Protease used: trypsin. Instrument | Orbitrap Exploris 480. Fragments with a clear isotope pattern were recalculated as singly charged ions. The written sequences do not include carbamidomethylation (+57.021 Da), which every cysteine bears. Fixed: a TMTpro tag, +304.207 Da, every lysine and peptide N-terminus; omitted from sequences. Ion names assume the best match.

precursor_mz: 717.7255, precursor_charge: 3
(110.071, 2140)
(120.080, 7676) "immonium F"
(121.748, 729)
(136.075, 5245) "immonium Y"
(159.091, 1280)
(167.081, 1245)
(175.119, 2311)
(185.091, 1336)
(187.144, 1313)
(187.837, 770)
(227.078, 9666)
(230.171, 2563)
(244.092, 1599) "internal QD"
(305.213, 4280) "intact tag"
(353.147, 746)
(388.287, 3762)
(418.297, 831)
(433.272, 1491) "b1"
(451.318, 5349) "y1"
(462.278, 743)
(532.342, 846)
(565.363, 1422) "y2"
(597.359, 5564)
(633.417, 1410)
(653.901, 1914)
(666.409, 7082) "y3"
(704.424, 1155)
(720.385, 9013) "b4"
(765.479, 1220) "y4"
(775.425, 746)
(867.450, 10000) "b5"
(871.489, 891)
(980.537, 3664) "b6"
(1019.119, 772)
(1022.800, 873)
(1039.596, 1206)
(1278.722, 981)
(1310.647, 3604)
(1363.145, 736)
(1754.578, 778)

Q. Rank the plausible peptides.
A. QTADFLQDYVTNK
Estimated probability: 99%
Runners-up: none found